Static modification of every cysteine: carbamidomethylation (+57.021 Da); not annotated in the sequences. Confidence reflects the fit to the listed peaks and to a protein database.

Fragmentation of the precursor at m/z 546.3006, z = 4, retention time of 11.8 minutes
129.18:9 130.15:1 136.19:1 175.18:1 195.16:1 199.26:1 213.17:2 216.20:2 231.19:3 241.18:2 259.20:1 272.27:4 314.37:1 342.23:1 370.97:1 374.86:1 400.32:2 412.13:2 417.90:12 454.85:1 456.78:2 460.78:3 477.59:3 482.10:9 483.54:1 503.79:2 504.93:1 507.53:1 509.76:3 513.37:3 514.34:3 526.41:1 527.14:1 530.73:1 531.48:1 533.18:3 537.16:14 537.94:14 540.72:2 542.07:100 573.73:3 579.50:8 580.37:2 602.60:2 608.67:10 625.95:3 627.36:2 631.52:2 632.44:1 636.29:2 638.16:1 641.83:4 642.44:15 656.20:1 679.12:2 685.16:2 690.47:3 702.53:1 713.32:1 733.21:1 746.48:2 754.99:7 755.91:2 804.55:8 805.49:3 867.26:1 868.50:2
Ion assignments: {"231.19": "a2", "272.27": "y2", "400.32": "y3", "417.90": "y10³⁺", "460.78": "y11³⁺", "503.79": "y12³⁺", "513.37": "y4", "542.07": "parent-H2O⁴⁺", "579.50": "y14³⁺", "608.67": "y15³⁺", "625.95": "y10²⁺", "627.36": "y5", "642.44": "y16³⁺", "690.47": "y11²⁺", "754.99": "y12²⁺", "804.55": "y13²⁺"}
First choice: EETSKVEEERPKLNLKPR
ID confidence: confident, 99%
Mods: none | Chemical formula: C93H160N28O32 | Theoretical neutral mass: 2181.1753 Da | Intensity explained: 60% | Cleavages seen: 11 of 17 | From protein: Eukaryotic initiation factor 4B (eIF4B, Q7PLL3) | Taxon: Drosophila melanogaster | Measured neutral mass: 2181.173 Da

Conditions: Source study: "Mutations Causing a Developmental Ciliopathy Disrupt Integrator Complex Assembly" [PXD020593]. The study's record names Drosophila melanogaster and Homo sapiens. Conditions of this sample: strain: S2. Cleavage enzyme: trypsin. Instrument for these spectra: Orbitrap Fusion. Fragments were measured at unit resolution, so match them within 0.5 m/z.